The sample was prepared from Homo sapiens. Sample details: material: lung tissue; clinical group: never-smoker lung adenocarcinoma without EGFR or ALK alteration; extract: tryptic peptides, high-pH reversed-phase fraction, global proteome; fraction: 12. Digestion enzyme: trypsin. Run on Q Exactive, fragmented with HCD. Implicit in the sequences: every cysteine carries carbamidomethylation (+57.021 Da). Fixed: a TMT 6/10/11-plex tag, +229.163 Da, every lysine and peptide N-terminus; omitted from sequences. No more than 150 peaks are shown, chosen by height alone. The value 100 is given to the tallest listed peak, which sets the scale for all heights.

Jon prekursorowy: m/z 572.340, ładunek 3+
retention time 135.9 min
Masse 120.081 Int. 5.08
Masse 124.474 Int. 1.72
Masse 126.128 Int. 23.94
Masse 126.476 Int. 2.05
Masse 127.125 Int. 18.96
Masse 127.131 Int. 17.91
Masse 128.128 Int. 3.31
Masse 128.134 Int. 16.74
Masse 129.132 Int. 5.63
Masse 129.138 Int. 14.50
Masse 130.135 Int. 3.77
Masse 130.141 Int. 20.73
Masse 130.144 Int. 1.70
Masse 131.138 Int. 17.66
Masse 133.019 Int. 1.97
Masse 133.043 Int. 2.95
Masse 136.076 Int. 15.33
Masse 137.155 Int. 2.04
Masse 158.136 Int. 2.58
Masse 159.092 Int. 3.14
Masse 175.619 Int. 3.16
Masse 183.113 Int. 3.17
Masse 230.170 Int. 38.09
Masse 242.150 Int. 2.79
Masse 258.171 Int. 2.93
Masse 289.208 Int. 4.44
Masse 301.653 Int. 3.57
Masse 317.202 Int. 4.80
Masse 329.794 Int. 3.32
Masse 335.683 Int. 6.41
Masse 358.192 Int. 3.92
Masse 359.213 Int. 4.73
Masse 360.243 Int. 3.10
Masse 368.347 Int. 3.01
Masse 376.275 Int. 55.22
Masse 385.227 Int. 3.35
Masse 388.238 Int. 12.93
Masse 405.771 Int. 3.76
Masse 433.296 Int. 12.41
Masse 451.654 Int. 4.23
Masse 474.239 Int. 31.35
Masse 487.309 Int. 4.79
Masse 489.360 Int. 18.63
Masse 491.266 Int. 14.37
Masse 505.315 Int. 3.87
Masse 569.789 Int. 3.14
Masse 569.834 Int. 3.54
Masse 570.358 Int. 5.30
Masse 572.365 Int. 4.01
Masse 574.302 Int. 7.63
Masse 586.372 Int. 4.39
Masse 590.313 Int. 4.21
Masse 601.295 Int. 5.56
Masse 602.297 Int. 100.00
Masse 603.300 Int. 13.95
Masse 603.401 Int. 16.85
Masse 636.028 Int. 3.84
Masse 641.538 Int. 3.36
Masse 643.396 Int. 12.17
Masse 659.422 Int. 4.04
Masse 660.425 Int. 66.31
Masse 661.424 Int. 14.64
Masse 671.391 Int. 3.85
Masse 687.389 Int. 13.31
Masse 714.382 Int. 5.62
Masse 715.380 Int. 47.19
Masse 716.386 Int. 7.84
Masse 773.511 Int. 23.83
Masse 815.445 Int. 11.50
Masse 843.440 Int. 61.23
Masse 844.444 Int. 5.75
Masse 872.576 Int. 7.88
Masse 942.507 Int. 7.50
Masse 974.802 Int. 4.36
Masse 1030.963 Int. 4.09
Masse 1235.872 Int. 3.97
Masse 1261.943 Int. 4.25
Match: EDQIQVIGNLK
Match confidence: high
Mods: only the fixed ones
Molecular formula: C70[13C]8H133N17[15N]2O23
Monoisotopic mass: 1714.0031 Da
Bonds covered: 10 of 10
Taxon: Homo sapiens
Measured neutral mass: 1713.998 Da
Order not shown by the fragments: none
Marked peaks: 126.13 is tag reporter | 127.13 is tag reporter | 127.13 is tag reporter | 128.13 is tag reporter | 128.13 is tag reporter | 129.13 is tag reporter | 129.14 is tag reporter | 130.14 is tag reporter | 130.14 is tag reporter | 130.14 is tag reporter | 131.14 is tag reporter | 230.17 is whole tag | 242.15 is int. QI | 359.21 is b1+ | 376.28 is y1+ | 474.24 is b2+ | 489.36 is y2+ | 574.30 is a3+ | 586.37 is y3-NH3+ | 602.30 is b3+ | 603.30 is b3+ M+1 | 603.40 is y3+ | 643.40 is y4-NH3+ | 660.43 is y4+ | 661.42 is y4+ M+1 | 687.39 is a4+ | 715.38 is b4+ | 716.39 is b4+ M+1 | 773.51 is y5+ | 815.45 is a5+ | 843.44 is b5+ | 844.44 is b5+ M+1 | 872.58 is y6+ | 942.51 is b6+